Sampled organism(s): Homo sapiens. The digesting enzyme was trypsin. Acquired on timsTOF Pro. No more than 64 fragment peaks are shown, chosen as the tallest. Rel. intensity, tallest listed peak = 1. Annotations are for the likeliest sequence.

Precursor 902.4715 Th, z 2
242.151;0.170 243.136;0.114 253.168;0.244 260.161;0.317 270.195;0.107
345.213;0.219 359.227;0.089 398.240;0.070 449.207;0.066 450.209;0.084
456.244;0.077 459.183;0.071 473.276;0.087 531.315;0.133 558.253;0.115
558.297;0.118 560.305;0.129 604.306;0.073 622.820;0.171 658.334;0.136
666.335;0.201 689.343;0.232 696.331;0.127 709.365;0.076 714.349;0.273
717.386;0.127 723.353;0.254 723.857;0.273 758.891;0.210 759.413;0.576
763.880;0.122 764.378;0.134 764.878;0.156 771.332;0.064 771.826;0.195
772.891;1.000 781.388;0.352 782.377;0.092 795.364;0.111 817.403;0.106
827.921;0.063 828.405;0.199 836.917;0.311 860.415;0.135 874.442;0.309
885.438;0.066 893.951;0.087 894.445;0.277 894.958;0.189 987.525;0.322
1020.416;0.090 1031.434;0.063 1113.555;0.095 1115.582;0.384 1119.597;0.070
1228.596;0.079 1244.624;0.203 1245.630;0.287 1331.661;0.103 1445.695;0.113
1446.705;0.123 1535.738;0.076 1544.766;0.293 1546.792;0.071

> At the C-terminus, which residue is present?
Residue: leucine or isoleucine (L/I).

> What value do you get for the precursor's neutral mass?
By the relation M = (m/z − 1.00728) × 2, M is 1802.928 Da.

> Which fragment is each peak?
242.151 [y2-H2O], 243.136 [y2-NH3], 253.168 [b2-NH3], 260.161 [y2], 270.195 [b2], 359.227 [y3], 456.244 [y4-NH3], 459.183 [int(QESN)], 473.276 [y4], 558.297 [b9²⁺], 560.305 [y5], 622.820 [b10²⁺], 666.335 [b11²⁺], 689.343 [y6], 714.349 [b12-H2O²⁺], 723.353 [b12²⁺], 723.857 [b12²⁺ 13C], 759.413 [b6], 763.880 [b13-H2O²⁺], 764.378 [b13-NH3²⁺], 764.878 [b13-NH3²⁺ 13C], 772.891 [b13²⁺], 817.403 [y7], 827.921 [b14-H2O²⁺], 828.405 [b14-NH3²⁺], 836.917 [b14²⁺], 874.442 [b7], 893.951 [p-NH3²⁺], 987.525 [b8], 1115.582 [b9], 1244.624 [b10], 1245.630 [b10 13C], 1331.661 [b11], 1445.695 [b12], 1446.705 [b12 13C], 1544.766 [b13]

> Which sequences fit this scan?
LRPQTYDLQESNVQL [very high]